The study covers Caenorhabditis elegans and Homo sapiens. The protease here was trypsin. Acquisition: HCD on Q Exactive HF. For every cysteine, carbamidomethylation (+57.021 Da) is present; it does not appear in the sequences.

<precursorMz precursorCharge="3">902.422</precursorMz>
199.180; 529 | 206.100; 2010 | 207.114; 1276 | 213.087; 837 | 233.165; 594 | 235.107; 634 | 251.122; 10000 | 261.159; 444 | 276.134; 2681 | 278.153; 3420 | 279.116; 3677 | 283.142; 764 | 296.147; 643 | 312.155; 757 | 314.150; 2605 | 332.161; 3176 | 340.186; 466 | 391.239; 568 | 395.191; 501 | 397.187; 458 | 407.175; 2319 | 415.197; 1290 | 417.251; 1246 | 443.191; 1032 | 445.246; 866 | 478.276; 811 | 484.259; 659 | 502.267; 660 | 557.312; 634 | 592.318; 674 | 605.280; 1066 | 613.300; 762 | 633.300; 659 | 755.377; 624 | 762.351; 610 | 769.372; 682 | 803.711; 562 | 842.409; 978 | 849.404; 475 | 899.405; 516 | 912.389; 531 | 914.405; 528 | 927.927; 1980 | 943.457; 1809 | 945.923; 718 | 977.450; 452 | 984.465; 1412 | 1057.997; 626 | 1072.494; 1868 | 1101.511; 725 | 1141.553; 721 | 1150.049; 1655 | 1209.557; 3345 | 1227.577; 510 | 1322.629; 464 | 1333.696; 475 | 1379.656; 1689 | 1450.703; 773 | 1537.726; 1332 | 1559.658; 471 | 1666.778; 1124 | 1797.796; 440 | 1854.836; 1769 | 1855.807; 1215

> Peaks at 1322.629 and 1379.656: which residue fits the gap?
The difference is 57.027, which corresponds to glycine (G), residue mass 57.021.

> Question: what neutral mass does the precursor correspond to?
The calculation (m/z − 1.00728) × 3 returns 2704.244 Da.

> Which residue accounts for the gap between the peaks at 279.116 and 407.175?
The gap comes to 128.059. The residue that fits is glutamine (Q), residue mass 128.059.

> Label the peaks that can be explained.
SF-CO internal (207.11) | FL-CO internal (233.17) | SF internal (235.11) | a2 (251.12) | FL internal (261.16) | FQ internal (276.13) | y2 (278.15) | b2 (279.12) | PSF-H2O internal (314.15) | PSF internal (332.16) | y3 (391.24) | b3 (407.18) | PSFL internal (445.25) | y4 (478.28) | PSFLG internal (502.27) | y5 (592.32) | y10(2+) (605.28) | y6 (755.38) | y14(2+) (769.37) | y7 (842.41) | y16(2+) (899.41) | y17(2+) (927.93) | y8 (943.46) | y18(2+) (984.47) | y19(2+) (1058.00) | y9 (1072.49) | y20(2+) (1101.51) | y21(2+) (1150.05) | y10 (1209.56) | y11 (1322.63) | y12 (1379.66) | y13 (1450.70) | y14 (1537.73) | y15 (1666.78) | y16 (1797.80) | y17 (1854.84)

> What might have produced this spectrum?
MFQPSFLGMESAGIHETSYNSIMK, probability 0.99

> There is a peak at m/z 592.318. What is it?
The ion y5 accounts for m/z 592.318: the last 5 residues (NSIMK), charge 1+.

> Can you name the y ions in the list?
y2, y3, y4, y5, y6, y7, y8, y9, y10, y11, y12, y13, y14, y15, y16, y17, y18, y19, y20 and y21.

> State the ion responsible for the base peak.
The peak at m/z 251.122 is the ion a2, which here means the first 2 residues (MF), charge 1+, minus CO.